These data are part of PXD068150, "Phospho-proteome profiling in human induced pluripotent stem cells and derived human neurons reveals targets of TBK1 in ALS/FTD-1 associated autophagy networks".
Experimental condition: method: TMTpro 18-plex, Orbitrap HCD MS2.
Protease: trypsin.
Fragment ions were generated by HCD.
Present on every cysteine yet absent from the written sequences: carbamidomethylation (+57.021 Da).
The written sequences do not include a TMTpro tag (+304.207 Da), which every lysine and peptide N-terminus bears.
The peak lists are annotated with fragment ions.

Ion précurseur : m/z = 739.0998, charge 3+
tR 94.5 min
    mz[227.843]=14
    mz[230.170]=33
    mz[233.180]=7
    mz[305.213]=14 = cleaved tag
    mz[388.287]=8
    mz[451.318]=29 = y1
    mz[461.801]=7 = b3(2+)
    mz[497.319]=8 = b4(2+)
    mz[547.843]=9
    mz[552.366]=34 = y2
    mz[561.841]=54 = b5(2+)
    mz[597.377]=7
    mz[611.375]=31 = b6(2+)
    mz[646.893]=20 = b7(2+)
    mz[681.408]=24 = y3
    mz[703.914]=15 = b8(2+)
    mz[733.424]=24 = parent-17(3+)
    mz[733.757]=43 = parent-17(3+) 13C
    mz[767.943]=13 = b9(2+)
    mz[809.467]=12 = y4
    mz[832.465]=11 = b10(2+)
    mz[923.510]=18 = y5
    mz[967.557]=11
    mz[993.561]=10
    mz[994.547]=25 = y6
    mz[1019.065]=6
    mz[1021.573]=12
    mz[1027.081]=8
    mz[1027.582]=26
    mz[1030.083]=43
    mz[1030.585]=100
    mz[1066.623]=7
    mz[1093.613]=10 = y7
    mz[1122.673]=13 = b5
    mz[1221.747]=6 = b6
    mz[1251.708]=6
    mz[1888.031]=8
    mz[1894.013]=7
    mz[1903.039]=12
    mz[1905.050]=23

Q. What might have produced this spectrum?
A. GKQAEVANQETK
Assignment confidence: 0.99

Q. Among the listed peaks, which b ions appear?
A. b3, b4, b5, b6, b7, b8, b9 and b10.